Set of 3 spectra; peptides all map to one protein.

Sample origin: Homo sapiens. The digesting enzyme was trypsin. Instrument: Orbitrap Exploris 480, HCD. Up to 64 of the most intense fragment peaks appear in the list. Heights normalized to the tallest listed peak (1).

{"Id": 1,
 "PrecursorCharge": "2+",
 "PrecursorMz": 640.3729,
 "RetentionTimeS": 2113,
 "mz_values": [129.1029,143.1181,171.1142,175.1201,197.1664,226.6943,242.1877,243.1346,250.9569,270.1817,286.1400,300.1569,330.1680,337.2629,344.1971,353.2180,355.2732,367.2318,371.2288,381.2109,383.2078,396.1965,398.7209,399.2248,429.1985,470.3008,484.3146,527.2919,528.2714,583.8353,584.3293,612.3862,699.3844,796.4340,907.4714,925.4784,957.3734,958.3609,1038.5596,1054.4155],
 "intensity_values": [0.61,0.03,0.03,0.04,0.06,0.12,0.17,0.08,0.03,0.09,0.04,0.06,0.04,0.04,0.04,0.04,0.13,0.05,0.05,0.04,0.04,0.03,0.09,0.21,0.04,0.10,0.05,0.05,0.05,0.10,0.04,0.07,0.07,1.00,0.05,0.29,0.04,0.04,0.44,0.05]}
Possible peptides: {"IKIEPGIEPQR": "very strong"}
Fragment assignments:
m/z 796.4340: y7+
m/z 1038.5596: y9+
m/z 925.4784: y8+
m/z 242.1877: b2+
m/z 355.2732: b3+
m/z 583.8353: y10++
m/z 398.7209: y7++
m/z 243.1346: internal-IE
m/z 699.3844: y6+
m/z 300.1569: internal-GIE
m/z 484.3146: b4+
m/z 907.4714: y8-H2O+
m/z 371.2288: internal-KIE
m/z 367.2318: b7-H2O++
m/z 337.2629: b3-H2O+
m/z 383.2078: y3-NH3+
m/z 175.1201: y1+
m/z 353.2180: internal-KIE-H2O
m/z 171.1142: internal-GI
m/z 143.1181: internal-GI-CO

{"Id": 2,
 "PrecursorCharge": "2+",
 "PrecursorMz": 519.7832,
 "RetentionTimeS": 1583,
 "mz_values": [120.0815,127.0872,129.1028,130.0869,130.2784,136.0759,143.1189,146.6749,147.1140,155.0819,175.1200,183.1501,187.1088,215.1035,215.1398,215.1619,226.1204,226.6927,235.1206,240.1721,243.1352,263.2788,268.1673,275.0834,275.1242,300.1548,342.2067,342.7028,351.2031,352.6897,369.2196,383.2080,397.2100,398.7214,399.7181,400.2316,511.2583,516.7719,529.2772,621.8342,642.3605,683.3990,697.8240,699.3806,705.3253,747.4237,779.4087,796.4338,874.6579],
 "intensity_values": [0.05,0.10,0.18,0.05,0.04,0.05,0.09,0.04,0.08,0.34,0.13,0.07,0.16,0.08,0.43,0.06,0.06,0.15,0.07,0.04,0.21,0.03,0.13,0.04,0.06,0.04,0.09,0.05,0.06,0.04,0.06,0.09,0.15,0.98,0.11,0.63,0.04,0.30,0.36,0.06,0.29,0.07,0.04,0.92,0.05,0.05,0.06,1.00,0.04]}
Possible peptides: {"IEPGIEPQR": "very strong"}
Fragment assignments:
m/z 796.4338: y7+
m/z 398.7214: y7++
m/z 699.3806: y6+
m/z 400.2316: y3+
m/z 215.1398: a2+
m/z 529.2772: y4+
m/z 155.0819: internal-PG
m/z 642.3605: y5+
m/z 243.1352: b2+
m/z 397.2100: b4+
m/z 268.1673: internal-PGI
m/z 175.1200: y1+
m/z 127.0872: internal-PG-CO
m/z 383.2080: y3-NH3+
m/z 226.1204: internal-PQ
m/z 779.4087: y7-NH3+
m/z 300.1548: internal-GIE

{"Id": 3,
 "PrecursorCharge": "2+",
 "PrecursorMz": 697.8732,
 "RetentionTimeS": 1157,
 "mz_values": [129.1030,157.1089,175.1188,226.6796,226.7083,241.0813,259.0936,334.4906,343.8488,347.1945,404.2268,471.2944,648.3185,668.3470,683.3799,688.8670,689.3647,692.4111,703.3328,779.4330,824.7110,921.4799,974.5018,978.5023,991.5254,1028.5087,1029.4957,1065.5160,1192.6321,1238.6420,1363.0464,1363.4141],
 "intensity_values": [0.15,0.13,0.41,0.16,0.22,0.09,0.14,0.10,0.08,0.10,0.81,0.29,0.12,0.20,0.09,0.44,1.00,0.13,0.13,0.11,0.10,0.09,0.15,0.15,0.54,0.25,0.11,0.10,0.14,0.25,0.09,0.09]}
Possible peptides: {"RPLPVESPDTQR": "very strong"}
Fragment assignments:
m/z 689.3647: prec-NH3++
m/z 404.2268: y3+
m/z 991.5254: b9+
m/z 688.8670: prec-H2O++
m/z 175.1188: y1+
m/z 1028.5087: y9+
m/z 1238.6420: y11+
m/z 974.5018: b9-NH3+
m/z 157.1089: y1-H2O+
m/z 692.4111: b6+
m/z 703.3328: y6+
m/z 779.4330: b7+

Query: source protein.
Krueppel-like factor 3 (KLF3, P57682).

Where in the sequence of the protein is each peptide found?
IKIEPGIEPQR (197-207), IEPGIEPQR (199-207), RPLPVESPDTQR (244-255).

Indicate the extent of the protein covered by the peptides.
Together they cover 23 out of 345 residues (7%).